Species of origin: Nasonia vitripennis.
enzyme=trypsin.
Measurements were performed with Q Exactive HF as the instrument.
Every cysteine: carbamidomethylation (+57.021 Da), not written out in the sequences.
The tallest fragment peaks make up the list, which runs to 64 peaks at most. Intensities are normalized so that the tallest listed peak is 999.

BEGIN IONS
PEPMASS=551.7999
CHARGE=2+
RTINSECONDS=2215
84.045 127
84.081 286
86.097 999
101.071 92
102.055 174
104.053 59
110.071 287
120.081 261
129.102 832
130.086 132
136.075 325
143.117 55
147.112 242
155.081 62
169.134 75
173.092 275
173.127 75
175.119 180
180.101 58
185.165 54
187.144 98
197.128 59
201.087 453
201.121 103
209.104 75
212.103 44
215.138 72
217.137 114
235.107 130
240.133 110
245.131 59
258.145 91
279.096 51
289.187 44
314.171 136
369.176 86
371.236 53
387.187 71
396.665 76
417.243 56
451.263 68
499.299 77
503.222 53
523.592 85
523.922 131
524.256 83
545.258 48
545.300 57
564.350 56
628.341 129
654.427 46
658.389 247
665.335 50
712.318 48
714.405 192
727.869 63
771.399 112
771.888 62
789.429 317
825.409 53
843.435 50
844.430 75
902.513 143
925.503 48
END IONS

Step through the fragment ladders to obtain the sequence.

The precursor appears at m/z 551.7999 with charge 2+; its neutral mass is 1101.585 Da.

The y series goes from the C-terminus, and its starting value is water plus a proton (19.018):
y1 147.112: +128.094 = K
y3 289.187: +142.075 = a mass that would fit A + A
y4 417.243: +128.056 = Q
y5 545.300: +128.057 = Q
y6 658.389: +113.089 = L/I
y7 789.429: +131.040 = M
y8 902.513: +113.084 = L/I
From the final y ion to the whole peptide (MH+): 200.08 = a gap consistent with A + E

b series, read from the N-terminus, starting from a proton (1.007):
b2 201.087: +200.080 = a gap consistent with A + E
b3 314.171: +113.084 = L/I

Putting the steps together: (200.080 Da)LMLQQ(142.075 Da)K. This is not a full sequence. Each L may be isoleucine.

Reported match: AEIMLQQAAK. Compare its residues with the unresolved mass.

- AE: calculated 200.080, observed 200.080
- AA: calculated 142.074, observed 142.075
The peptide's calculated mass is 1101.585 Da.

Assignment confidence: 0.99
Matched peaks: 147.112 is y1 | 289.187 is y3 | 417.243 is y4 | 545.300 is y5 | 658.389 is y6 | 789.429 is y7 | 902.513 is y8 | 201.087 is b2 | 314.171 is b3 | 129.102 is y1-H2O | 130.086 is y1-NH3 | 201.121 is y2-NH3 | 173.092 is a2 | 84.045 is immonium E-H2O | 84.081 is immonium K-NH3 | 86.097 is immonium L/I | 101.071 is immonium Q | 102.055 is immonium E | 104.053 is immonium M